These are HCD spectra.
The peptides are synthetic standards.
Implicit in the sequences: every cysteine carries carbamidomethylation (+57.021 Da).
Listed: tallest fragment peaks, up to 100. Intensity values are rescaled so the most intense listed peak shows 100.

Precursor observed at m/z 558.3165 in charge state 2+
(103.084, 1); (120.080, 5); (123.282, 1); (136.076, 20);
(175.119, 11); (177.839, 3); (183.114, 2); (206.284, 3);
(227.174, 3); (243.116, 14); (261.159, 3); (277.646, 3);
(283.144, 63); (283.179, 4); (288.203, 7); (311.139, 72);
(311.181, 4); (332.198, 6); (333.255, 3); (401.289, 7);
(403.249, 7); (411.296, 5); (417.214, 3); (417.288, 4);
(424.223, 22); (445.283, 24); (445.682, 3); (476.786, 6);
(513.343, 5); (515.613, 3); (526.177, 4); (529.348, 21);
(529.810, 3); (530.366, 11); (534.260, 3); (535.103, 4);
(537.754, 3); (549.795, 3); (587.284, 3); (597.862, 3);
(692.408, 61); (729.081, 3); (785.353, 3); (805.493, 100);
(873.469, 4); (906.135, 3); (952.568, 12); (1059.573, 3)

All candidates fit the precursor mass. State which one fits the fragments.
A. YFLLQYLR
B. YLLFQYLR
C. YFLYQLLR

Option C. b and y ion matches: 9 for A, 4 for B and 12 for C.

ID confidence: very high, 99%
Ion assignments:
175.119	y1
288.203	y2
401.289	y3
529.348	y4
692.408	y5
805.493	y6
403.249	y6 2+
952.568	y7
476.786	y7 2+
311.139	b2
424.223	b3
587.284	b4
283.144	a2
227.174	LL internal
261.159	FL internal
120.080	imm. F
136.076	imm. Y